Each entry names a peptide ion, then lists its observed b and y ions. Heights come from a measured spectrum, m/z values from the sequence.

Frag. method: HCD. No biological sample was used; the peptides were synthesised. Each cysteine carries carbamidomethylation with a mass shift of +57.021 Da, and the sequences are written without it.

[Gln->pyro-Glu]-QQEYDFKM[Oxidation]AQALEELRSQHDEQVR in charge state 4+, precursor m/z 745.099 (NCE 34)
240.098  100 "b2+"
855.432  95 "y14++"
763.371  73 "y12++"
175.119  72 "y1+"
819.913  68 "y13++"
369.140  57 "b3+"
531.289  52 "y4+"
954.980  38 "y16++"
634.329  37 "y10++"
698.850  34 "y11++"
919.461  25 "y15++"
911.433  18 "y7+"
646.315  17 "y5+"
647.231  17 "b5+"
402.246  15 "y3+"
1028.497  12 "y17++"
728.699  11 "y18+++"
783.374  11 "y6+"
532.204  8 "b4+"
546.945  7 "y13+++"
998.465  7 "y8+"
535.218  6 "b8++"
816.064  6 "y20+++"
392.191  5 "y6++"
577.787  5 "y9++"
732.341  5 "b18+++"
777.722  5 "y19+++"
794.299  5 "b6+"
870.419  5 "y21+++"
1140.467  5 "b9+"
1069.430  3 "b8+"

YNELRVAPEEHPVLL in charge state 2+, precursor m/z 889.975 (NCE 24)
824.428  100 "b14++"
767.886  82 "b13++"
1338.644  41 "b11+"
441.307  38 "y4+"
669.826  27 "b11++"
846.447  15 "b7+"
718.352  13 "b12++"
1201.585  12 "b10+"
933.504  10 "y8+"
1072.542  8 "b9+"
578.366  6 "y5+"
686.901  6 "y12++"
245.186  4 "y2+"
707.409  4 "y6+"
676.341  2 "b5+"
775.410  2 "b6+"
1004.541  2 "y9+"
1103.609  2 "y10+"
751.422  1 "y13++"

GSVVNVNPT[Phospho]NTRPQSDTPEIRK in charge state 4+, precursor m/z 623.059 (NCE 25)
749.369  100 "y19+++"
716.346  90 "y18+++"
645.309  87 "y16+++"
607.295  75 "y15+++"
910.439  74 "y15++"
967.460  38 "y16++"
678.332  35 "y17+++"
244.129  21 "b3+"
343.198  18 "b4+"
861.912  17 "y14++"
556.309  12 "b6+"
782.392  12 "y20+++"
811.403  10 "y21+++"
585.809  9 "y10++"
147.113  6 "y1+"
642.393  6 "y5+"
663.860  6 "y11++"
457.241  5 "b5+"
372.224  4 "y6++"
416.298  4 "y3+"
145.061  3 "b2+"